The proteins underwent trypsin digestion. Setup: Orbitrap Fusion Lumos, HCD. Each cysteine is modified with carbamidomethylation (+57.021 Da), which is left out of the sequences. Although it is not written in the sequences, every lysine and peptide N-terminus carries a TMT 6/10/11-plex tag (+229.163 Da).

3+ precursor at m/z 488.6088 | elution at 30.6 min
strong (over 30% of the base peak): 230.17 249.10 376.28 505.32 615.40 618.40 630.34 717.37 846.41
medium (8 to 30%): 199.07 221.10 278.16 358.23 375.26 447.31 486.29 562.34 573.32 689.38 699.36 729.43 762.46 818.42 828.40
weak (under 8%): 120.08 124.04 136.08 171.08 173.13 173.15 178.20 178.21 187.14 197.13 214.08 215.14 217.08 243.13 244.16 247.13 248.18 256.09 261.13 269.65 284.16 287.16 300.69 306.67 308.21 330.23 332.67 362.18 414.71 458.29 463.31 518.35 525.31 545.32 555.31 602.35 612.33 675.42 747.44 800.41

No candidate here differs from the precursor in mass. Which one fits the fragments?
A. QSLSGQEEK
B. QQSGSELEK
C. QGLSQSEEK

Result: B, QQSGSELEK.

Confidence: 99%
Annotation:
mz,ion
376.28,y1
505.32,y2
618.40,y3
747.44,y4
358.23,b1
486.29,b2
573.32,b3
630.34,b4
717.37,b5
846.41,b6
244.16,y2-H2O++
729.43,y4-H2O
555.31,b3-H2O
612.33,b4-H2O
699.36,b5-H2O
828.40,b6-H2O
330.23,a1
458.29,a2
545.32,a3
602.35,a4
689.38,a5
818.42,a6
199.07,int SE-H2O
215.14,int EL-CO
217.08,int SE
243.13,int EL
230.17,tag ion